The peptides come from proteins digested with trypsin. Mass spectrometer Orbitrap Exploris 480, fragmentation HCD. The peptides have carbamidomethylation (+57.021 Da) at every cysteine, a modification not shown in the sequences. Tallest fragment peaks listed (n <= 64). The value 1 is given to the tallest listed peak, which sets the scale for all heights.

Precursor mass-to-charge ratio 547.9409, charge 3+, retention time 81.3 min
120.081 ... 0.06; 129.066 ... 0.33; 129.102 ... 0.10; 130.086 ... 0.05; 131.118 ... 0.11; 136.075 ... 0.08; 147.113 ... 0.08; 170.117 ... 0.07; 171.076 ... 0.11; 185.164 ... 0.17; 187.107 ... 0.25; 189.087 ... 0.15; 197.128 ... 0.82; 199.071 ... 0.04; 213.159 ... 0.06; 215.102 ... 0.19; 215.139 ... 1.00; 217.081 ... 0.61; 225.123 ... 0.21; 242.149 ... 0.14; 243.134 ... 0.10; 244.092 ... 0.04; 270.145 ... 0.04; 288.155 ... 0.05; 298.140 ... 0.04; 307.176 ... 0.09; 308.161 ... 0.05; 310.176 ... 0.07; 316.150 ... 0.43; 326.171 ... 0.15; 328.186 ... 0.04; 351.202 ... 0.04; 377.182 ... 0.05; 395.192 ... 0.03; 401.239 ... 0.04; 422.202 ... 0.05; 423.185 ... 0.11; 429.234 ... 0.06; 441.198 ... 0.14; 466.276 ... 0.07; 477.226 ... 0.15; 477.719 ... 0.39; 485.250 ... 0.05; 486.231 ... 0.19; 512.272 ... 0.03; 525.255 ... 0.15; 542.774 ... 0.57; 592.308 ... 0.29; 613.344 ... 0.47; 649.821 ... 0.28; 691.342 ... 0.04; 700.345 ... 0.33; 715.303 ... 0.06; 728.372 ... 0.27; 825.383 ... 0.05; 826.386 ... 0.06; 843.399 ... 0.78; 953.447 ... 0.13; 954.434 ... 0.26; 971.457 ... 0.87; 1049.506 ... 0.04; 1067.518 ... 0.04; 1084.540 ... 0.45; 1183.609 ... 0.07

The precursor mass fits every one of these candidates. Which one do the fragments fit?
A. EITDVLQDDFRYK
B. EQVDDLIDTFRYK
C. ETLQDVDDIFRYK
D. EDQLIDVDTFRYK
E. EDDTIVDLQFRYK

Choice A, EITDVLQDDFRYK.

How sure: 99%
Identified fragments: 215.139 a2+, 971.457 y7+, 843.399 y6+, 217.081 int. TD, 542.774 y8++, 613.344 y4+, 1084.540 y8+, 316.150 int. TDV, 477.719 y7-NH3++, 700.345 y11++, 592.308 y9++, 649.821 y10++, 728.372 y5+, 954.434 y7-NH3+, 187.107 int. DV-CO, 225.123 b2-H2O+, 215.102 int. DV, 486.231 y7++, 185.164 int. VL-CO, 477.226 y7-H2O++, 326.171 b3-H2O+, 189.087 int. TD-CO, 242.149 int. LQ, 441.198 b4-H2O+, 953.447 y7-H2O+, 129.102 y1-H2O+, 243.134 b2+, 307.176 y4++, 147.113 y1+, 136.075 Imm-Y, 1183.609 y9+, 466.276 y3+, 310.176 y2+, 429.234 int. ITDV, 120.081 Imm-F, 213.159 int. VL, 422.202 y6++, 130.086 y1-NH3+, 825.383 y6-H2O+, 328.186 int. DVL, 244.092 int. QD, 1067.518 y8-NH3+, 199.071 int. TD-H2O, 691.342 y11-H2O++, 298.140 int. TDV-H2O